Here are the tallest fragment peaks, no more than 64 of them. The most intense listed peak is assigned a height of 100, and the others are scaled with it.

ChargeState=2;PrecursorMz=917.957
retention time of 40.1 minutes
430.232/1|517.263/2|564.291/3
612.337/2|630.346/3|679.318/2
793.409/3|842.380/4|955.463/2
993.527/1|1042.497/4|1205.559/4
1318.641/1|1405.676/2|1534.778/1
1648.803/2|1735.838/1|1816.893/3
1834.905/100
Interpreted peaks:
y5	564.291
y6 +D	679.318
y7 +Y	842.380
y8 +I	955.463
y9 +S	1042.497
y10 +Y	1205.559
y11 +I	1318.641
y12 +S	1405.676
y14 +DK	1648.803
y15 +S	1735.838
b4	430.232
b5 +S	517.263
b6 +I	630.346
b7 +Y	793.409
b9 +SI	993.527
b6-H2O	612.337
precursor	1834.905
Proposed sequence: VSDKSIYSIYDFGGQR
ID confidence: very high
Elemental formula: C82H123N21O27
Backbone bonds with an ion: 10 of 15
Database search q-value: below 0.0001
From protein: T9SS C-terminal target domain-containing protein (D1632_17435, A0A3M7L7U5)
Order taken from the database: D3-K4, F12-R16

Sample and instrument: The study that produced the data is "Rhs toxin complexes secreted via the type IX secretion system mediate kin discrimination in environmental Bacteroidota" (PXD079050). The sample was prepared from Chryseobacterium nematophagum. Sample conditions: material: culture supernatant (secreted proteins); genotype: wild type; time: overnight culture; extract: TCA precipitation. The proteins underwent trypsin digestion. Tandem mass spectra were obtained on timsTOF HT.